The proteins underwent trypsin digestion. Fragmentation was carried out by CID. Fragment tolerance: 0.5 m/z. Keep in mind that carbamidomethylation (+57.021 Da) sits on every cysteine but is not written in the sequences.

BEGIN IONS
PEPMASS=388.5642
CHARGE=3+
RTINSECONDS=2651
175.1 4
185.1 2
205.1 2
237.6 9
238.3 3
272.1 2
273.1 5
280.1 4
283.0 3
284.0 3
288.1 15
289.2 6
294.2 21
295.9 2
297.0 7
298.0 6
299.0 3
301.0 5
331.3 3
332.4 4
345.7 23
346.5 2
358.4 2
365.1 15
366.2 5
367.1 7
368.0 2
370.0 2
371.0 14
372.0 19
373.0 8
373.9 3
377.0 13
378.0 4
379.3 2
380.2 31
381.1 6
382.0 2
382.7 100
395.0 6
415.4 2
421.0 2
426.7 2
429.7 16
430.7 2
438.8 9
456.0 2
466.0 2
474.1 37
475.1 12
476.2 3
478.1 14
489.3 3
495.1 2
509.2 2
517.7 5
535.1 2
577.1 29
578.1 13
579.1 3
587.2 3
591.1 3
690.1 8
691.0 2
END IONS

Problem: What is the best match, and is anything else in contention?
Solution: KFETALSVLR (85%)

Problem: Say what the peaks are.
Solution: 175.1 y1 +R, 288.1 y2 +L, 474.1 y4 +SV, 237.6 y4^2, 587.2 y5 +L, 294.2 y5^2, 380.2 y7^2 +TA, 577.1 b5, 690.1 b6 +L, 345.7 b6^2, 438.8 b8^2 +SV, 371.0 y7-H2O^2, 429.7 b8-H2O^2, 377.0 a3, 478.1 a4, 382.7 parent-H2O^3, 475.1 y4 isotope, 578.1 b5 isotope, 691.0 b6 isotope

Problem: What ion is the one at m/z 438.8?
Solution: m/z 438.8, ion b8^2, the first 8 residues (KFETALSV), charge 2+.

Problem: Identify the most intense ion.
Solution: Assignment for m/z 382.7: parent-H2O^3, i.e. the whole peptide after loss of water.

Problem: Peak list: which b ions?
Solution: b5, b6 and b8.